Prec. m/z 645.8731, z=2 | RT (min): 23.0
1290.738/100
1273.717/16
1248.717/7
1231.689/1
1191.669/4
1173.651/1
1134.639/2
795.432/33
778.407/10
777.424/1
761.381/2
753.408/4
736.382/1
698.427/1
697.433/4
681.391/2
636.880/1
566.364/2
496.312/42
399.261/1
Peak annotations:
| m/z | ion |
|---|---|
| 399.261 | y4 |
| 496.312 | y5 |
| 1134.639 | y10 |
| 566.364 | b4 |
| 795.432 | b6 |
| 1173.651 | b10 |
| 777.424 | b6-H2O |
| 778.407 | b6-NH3 |
| 1290.738 | precursor |
| 736.382 | PRRNDP internal |
Best hit: RPRRNDPPLAV
How sure: 99%
PTMs: none
Monoisotopic mass: 1289.7317 Da
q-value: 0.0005
Measured neutral mass: 1289.732 Da
Order not shown by the fragments: P2-R4, N5-D6, P8-A10

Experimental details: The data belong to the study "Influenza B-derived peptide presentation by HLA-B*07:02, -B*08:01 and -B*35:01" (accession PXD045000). The sample under study is from Homo sapiens. The sample: strain: C1R.B*07:02; material: B-lymphoblastoid cells; genotype: transfected with HLA-B*07:02; treatment: uninfected; extract: HLA class I peptides immunopurified with W6/32 antibody; fraction: pool 3. Sample preparation did not include digestion with a protease. Run on Q Exactive.